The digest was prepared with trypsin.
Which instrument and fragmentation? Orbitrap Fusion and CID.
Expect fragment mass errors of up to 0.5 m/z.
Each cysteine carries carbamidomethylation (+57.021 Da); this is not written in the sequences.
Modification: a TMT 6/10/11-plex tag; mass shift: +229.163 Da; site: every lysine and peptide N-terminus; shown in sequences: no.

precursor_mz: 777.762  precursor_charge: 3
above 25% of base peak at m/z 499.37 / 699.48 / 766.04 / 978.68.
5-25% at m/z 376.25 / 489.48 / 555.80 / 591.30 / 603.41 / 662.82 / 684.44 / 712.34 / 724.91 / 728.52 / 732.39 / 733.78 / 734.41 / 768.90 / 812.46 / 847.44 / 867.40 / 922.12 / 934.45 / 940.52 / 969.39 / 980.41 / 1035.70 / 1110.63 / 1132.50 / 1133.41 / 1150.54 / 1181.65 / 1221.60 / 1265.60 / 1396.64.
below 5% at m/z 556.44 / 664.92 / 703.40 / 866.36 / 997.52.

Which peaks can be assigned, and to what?
y1 = 376.25, y2 = 489.48, y3 = 603.41, y4 = 732.39, y5 = 847.44, y6 = 934.45, y8 = 1150.54, y9 = 1221.60, b5 = 684.44, b6 = 812.46, b7 = 940.52, b8 = 997.52, b8++ = 499.37, b9 = 1110.63, b9++ = 555.80, b10 = 1181.65, b10++ = 591.30, b12++ = 699.48, b16++ = 922.12, b17++ = 978.68, y8-H2O = 1132.50, b13-H2O++ = 733.78

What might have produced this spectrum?
* AAAQLQQGLADTSDENLK | 99%